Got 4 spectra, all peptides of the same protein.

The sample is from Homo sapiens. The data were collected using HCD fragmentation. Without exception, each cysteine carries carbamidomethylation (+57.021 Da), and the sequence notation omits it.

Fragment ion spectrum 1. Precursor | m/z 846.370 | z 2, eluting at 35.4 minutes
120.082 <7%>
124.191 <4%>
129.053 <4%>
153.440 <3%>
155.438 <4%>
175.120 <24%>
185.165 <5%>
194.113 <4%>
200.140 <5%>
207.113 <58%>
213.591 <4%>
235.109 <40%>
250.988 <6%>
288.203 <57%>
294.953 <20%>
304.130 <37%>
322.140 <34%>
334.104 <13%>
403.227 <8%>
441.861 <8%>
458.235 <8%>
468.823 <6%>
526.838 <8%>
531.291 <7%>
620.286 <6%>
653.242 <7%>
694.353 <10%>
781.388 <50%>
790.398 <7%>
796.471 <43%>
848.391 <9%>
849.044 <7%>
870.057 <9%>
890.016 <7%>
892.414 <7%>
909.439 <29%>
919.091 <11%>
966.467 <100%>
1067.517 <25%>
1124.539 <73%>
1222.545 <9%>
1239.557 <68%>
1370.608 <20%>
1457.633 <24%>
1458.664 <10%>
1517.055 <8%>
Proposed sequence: SFSMDGTGQSYQDLR (prob. 99%)
Assignments:
m/z 120.082: Imm-F
m/z 175.120: y1
m/z 207.113: a2
m/z 235.109: b2
m/z 288.203: y2
m/z 304.130: b3-18
m/z 322.140: b3
m/z 403.227: y3
m/z 531.291: y4
m/z 620.286: y11^2
m/z 694.353: y5
m/z 781.388: y6
m/z 892.414: y7-17
m/z 909.439: y7
m/z 966.467: y8
m/z 1067.517: y9
m/z 1124.539: y10
m/z 1222.545: y11-17
m/z 1239.557: y11
m/z 1370.608: y12
m/z 1457.633: y13

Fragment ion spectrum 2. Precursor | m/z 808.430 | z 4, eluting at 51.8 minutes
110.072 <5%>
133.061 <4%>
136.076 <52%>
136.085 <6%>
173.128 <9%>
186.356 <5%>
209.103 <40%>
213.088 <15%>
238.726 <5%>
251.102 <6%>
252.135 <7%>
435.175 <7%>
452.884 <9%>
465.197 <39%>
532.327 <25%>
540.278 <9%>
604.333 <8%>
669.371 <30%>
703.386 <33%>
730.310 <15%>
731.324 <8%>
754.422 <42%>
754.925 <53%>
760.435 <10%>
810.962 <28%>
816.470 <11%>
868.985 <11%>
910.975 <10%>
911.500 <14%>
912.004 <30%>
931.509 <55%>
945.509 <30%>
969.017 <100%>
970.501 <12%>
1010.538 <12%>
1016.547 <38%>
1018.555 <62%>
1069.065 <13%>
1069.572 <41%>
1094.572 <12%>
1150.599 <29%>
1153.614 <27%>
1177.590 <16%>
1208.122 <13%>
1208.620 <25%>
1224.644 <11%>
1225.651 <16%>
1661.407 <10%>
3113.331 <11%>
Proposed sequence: HAPLLNGLDYTVDSNLGIIAHAGQGVSQTLR (prob. 99%)
Assignments:
m/z 110.072: Imm-H
m/z 136.076: Imm-Y
m/z 209.103: b2
m/z 532.327: b5
m/z 604.333: y5
m/z 669.371: y13^2
m/z 703.386: b7
m/z 754.422: y15^2
m/z 754.925: y15^2 isotope
m/z 760.435: y7
m/z 810.962: y16^2
m/z 816.470: b8
m/z 911.500: y18^2
m/z 931.509: b9
m/z 945.509: y9
m/z 969.017: y19^2
m/z 1016.547: y10
m/z 1018.555: y20^2
m/z 1069.065: y21^2
m/z 1094.572: b10
m/z 1150.599: y22^2
m/z 1153.614: y11
m/z 1177.590: b11-18
m/z 1208.122: y23^2
m/z 1208.620: y23^2 isotope
m/z 1224.644: y12
m/z 1225.651: y12 isotope

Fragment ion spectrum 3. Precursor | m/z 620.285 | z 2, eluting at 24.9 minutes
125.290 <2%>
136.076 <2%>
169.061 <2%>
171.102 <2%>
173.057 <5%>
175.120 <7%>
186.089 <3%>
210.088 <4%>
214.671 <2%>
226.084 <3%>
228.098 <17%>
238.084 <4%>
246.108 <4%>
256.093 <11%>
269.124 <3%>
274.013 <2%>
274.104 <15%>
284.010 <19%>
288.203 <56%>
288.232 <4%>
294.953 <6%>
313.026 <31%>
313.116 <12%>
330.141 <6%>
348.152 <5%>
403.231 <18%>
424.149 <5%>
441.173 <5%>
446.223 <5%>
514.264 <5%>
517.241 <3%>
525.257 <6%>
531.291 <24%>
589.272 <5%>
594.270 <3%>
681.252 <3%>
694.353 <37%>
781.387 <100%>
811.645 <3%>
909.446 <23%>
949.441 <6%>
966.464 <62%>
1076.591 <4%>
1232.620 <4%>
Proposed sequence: DGTGQSYQDLR (prob. 99%)
Assignments:
m/z 136.076: Imm-Y
m/z 173.057: b2
m/z 175.120: y1
m/z 186.089: internal GQ
m/z 246.108: a3
m/z 256.093: b3-18
m/z 274.104: b3
m/z 288.203: y2
m/z 313.116: b4-18
m/z 403.231: y3
m/z 441.173: b5-18
m/z 446.223: y7-18^2
m/z 514.264: y4-17
m/z 525.257: y9-18^2
m/z 531.291: y4
m/z 694.353: y5
m/z 781.387: y6
m/z 909.446: y7
m/z 949.441: y8-17
m/z 966.464: y8

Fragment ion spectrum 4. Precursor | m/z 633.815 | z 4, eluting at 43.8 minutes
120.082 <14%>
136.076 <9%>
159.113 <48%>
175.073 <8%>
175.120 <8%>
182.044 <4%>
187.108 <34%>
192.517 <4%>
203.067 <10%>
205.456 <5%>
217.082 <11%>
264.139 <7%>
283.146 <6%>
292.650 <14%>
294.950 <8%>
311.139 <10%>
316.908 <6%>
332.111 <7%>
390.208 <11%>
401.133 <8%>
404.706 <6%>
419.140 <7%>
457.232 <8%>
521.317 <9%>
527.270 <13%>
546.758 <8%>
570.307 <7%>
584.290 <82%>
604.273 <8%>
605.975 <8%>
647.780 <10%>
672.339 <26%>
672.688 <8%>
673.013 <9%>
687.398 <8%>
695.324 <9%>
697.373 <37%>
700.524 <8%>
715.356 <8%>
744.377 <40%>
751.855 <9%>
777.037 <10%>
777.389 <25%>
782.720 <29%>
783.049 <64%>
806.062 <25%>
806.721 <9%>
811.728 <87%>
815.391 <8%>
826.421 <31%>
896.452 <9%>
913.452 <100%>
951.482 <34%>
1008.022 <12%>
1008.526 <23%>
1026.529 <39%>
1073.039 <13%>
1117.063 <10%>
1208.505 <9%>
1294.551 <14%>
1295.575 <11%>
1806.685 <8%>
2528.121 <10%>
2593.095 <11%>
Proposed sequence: VSDSELSFREDQILSELGHTNR (prob. 99%)
Assignments:
m/z 120.082: Imm-F
m/z 159.113: a2
m/z 175.073: internal SD-28
m/z 175.120: y1
m/z 187.108: b2
m/z 203.067: internal SD
m/z 217.082: internal SE
m/z 264.139: y4^2
m/z 292.650: y5^2
m/z 332.111: internal DSE
m/z 390.208: y3
m/z 404.706: y7-18^2
m/z 419.140: internal SDSE
m/z 457.232: y8^2
m/z 527.270: y4
m/z 570.307: y10^2
m/z 584.290: y5
m/z 672.339: y17^3
m/z 697.373: y6
m/z 715.356: y18^3
m/z 744.377: y19^3
m/z 782.720: y20^3
m/z 783.049: y20^3 isotope
m/z 811.728: y21^3
m/z 826.421: y7
m/z 913.452: y8
m/z 951.482: y16^2
m/z 1008.022: y17^2
m/z 1008.526: y9-18
m/z 1026.529: y9

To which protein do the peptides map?
LIM/homeobox protein Lhx4 (LHX4, Q969G2).

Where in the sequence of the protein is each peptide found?
VSDSELSFREDQILSELGHTNR (251-272), SFSMDGTGQSYQDLR (289-303), DGTGQSYQDLR (293-303), HAPLLNGLDYTVDSNLGIIAHAGQGVSQTLR (323-353).

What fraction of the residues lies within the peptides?
17% coverage, from 68 of 390 residues.